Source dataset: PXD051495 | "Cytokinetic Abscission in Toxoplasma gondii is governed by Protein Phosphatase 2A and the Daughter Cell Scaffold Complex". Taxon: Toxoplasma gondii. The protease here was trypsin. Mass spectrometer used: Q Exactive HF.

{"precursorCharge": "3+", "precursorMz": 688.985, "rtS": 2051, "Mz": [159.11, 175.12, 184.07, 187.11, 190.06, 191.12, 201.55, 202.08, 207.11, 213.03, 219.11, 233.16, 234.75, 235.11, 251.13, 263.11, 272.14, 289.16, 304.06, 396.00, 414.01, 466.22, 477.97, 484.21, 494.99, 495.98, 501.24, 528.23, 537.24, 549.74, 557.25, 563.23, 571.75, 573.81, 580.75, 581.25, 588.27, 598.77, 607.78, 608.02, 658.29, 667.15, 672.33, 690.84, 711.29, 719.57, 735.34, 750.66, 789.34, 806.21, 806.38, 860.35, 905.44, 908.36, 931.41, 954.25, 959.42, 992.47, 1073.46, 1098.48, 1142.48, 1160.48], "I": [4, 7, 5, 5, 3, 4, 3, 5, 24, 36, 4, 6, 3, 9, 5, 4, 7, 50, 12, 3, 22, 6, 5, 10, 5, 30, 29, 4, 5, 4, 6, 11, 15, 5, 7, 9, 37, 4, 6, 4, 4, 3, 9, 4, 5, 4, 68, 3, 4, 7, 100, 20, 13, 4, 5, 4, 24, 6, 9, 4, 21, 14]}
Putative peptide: SFQGHTSDVNSVAFSPDNR
Reliability: very strong
PTMs: none | Chemical formula: C87H129N27O32 | Monoisotopic mass: 2063.9297 Da | Intensity explained: 70% | Bond coverage: 13 of 18 | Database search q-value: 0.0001 | Source protein: Guanine nucleotide-binding protein (TGME49_216880, A0A125YYS0) | Position in protein: 105-123 | Taxon: Toxoplasma gondii | Measured neutral mass: 2063.933 Da | Residues whose order the peaks leave open: S1-F2, Q3-H5, S7-D8, P16-D17
Identified fragments:
| m/z | ion |
|---|---|
| 175.12 | y1 |
| 289.16 | y2 |
| 501.24 | y4 |
| 251.13 | y4++ |
| 588.27 | y5 |
| 735.34 | y6 |
| 806.38 | y7 |
| 905.44 | y8 |
| 992.47 | y9 |
| 235.11 | b2 |
| 557.25 | b5 |
| 658.29 | b6 |
| 860.35 | b8 |
| 959.42 | b9 |
| 1073.46 | b10 |
| 537.24 | b10++ |
| 1160.48 | b11 |
| 580.75 | b11++ |
| 272.14 | y2-NH3 |
| 484.21 | y4-NH3 |
| 789.34 | y7-NH3 |
| 528.23 | b10-H2O++ |
| 1142.48 | b11-H2O |
| 571.75 | b11-H2O++ |
| 207.11 | a2 |
| 159.11 | int(SV-CO) |
| 184.07 | int(NS-H2O) |
| 187.11 | int(SV) |
| 191.12 | int(AF-CO) |
| 202.08 | int(NS) |
| 219.11 | int(AF) |
| 581.25 | b11++ isotope |